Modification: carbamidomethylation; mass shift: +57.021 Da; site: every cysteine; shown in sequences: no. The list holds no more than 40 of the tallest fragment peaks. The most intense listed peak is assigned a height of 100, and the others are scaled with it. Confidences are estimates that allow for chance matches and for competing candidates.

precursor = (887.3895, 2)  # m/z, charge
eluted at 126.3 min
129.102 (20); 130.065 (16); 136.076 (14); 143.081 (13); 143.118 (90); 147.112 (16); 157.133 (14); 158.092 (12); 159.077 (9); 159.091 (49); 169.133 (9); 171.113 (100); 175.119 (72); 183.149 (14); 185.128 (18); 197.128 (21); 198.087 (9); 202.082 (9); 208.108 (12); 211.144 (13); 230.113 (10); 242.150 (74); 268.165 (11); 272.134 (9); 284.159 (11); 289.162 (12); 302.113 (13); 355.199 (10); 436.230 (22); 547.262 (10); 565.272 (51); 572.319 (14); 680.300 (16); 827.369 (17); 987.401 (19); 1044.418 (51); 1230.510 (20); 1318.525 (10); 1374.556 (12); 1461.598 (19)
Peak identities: 171.113 b2, 143.118 a2, 242.150 b3, 175.119 y1, 1044.418 y8, 565.272 y4, 159.091 W immonium, 436.230 y3, 1230.510 y9, 987.401 y7, 1461.598 y12, 185.128 internal LA, 827.369 y6, 680.300 y5, 157.133 internal LA-28, 143.081 internal AA, 1374.556 y11, 158.092 y1-17, 289.162 y2, 230.113 internal AAS, 547.262 y4-18, 272.134 y2-17, 159.077 internal AS
Leading candidate: GLAASGSWGCFDEFNR, 0.99
Modified residues: only the fixed ones
Error: +3.8 ppm
Intensity explained: 77%
Neutral mass: 1772.764 Da
Order not shown by the fragments: G1-L2, G6-S7

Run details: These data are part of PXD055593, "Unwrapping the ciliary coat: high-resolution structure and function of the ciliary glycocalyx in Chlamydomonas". Material from Chlamydomonas reinhardtii was analysed. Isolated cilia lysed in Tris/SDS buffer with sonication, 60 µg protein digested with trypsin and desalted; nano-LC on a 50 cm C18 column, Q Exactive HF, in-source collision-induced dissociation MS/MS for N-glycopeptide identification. Sample conditions: strain: M32; genotype: wild type; material: isolated cilia. Protease used: trypsin. How were the spectra acquired? On Q Exactive HF, using HCD.